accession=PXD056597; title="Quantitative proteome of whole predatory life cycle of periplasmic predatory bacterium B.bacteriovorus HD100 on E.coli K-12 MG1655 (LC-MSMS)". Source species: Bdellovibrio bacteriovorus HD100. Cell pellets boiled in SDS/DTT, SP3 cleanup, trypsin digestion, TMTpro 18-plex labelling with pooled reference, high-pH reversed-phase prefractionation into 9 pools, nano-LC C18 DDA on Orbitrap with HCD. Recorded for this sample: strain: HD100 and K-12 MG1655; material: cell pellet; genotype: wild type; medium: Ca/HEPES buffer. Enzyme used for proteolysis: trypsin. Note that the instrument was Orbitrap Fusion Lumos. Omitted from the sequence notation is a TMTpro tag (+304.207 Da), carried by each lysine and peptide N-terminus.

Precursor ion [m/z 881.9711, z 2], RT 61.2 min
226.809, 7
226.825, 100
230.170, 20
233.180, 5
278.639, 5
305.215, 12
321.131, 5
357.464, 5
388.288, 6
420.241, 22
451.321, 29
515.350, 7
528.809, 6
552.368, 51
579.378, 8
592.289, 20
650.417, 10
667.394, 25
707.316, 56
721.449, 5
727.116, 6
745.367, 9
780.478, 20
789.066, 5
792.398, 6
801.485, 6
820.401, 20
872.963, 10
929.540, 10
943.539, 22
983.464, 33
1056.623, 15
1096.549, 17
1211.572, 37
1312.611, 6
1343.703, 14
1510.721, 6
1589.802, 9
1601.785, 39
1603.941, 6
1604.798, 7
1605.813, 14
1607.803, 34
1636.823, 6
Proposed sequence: DGDDIYLDTK (0.99)
Matched intensity: 54%; Cleavages seen: 8 of 9; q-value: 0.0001; Protein: DUF366 domain-containing protein (Bd2230, Q6MKZ6); Position in protein: 112-121; Organism: Bdellovibrio bacteriovorus
Assigned peaks: tag ion = 305.215 | b1 = 420.241 | y1 = 451.321 | y2 = 552.368 | b3 = 592.289 | y3 = 667.394 | b4 = 707.316 | y4 = 780.478 | b5 = 820.401 | parent-H2O^2 = 872.963 | y5 = 943.539 | b6 = 983.464 | y6 = 1056.623 | b7 = 1096.549 | b8 = 1211.572 | b9 = 1312.611 | y9 = 1343.703